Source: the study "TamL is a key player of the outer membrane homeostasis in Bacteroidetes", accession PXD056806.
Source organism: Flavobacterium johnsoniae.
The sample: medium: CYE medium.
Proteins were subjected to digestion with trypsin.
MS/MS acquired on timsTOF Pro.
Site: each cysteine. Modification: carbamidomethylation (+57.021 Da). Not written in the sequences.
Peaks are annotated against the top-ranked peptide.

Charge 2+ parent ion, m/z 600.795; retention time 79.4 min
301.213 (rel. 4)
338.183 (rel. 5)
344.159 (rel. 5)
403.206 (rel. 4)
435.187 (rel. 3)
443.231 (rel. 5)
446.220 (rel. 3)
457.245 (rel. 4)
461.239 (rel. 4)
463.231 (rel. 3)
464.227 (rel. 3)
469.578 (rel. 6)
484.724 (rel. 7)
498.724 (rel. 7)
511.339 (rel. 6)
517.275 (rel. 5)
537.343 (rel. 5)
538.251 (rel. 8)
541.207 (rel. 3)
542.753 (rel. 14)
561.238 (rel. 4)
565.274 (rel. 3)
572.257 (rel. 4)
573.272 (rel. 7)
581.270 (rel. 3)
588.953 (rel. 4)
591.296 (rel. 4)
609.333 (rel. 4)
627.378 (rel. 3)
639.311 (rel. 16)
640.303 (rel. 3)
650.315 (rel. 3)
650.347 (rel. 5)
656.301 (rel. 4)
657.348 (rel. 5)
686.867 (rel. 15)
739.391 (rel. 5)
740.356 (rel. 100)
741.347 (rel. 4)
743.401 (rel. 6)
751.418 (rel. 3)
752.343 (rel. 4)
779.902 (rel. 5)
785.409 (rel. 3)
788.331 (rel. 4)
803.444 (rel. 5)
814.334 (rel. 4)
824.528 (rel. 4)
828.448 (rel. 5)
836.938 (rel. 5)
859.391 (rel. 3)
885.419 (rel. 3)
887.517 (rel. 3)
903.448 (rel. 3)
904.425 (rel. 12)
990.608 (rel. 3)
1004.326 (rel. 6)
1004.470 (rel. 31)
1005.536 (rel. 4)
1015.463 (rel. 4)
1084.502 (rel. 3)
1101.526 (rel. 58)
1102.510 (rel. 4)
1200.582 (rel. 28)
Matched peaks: 338.183 y(2); 639.311 y(5); 740.356 y(6); 1004.470 y(8); 1101.526 y(9); 461.239 b(4); 885.419 y(7)-H2O; 1084.502 y(9)-NH3; 542.753 y(9)-NH3 2+; 443.231 b(4)-H2O
Match: VPTYTTAEYR
Confidence in the match: 90%
Modified residues: none
Molecular formula: C54H81N13O18
Monoisotopic mass: 1199.5823 Da
Matched intensity: 47%
Bonds covered: 5 of 9
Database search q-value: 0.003
Measured neutral mass: 1199.575 Da
Peptide ends: one end was not made by the enzyme
Order not fixed by the main ion series: T3-Y4, T6-E8, Y9-R10